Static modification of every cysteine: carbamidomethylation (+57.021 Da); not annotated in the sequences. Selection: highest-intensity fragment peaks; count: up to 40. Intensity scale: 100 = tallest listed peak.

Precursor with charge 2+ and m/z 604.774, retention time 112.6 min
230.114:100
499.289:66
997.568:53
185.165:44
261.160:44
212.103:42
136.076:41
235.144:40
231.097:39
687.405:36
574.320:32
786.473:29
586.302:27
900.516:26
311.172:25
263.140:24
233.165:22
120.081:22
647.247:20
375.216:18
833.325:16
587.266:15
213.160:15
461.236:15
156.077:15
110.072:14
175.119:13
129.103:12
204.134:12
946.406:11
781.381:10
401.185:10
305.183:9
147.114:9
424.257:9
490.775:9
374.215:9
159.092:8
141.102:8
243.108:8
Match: YVIWSADMSH
Match probability: 0.85
Runners-up: none
Theoretical neutral mass: 1207.5332 Da; Cleavages seen: 5 of 9; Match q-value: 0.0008; Measured neutral mass: 1207.533 Da; Termini: one end was not made by the enzyme; Stretches of unproven order: Y1-V2, S5-M8
Fragment assignments: {"156.077": "y1 +H", "243.108": "y2 +S", "647.247": "y6", "833.325": "y7 +W", "946.406": "y8 +I", "263.140": "b2 +YV", "235.144": "a2", "110.072": "immonium H", "136.076": "immonium Y", "159.092": "immonium W"}

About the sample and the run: Experimental condition: organism: Gallus gallus; fraction: high-pH fraction 7. Digestion protease: trypsin. Mass spectrometer Q Exactive, fragmentation HCD.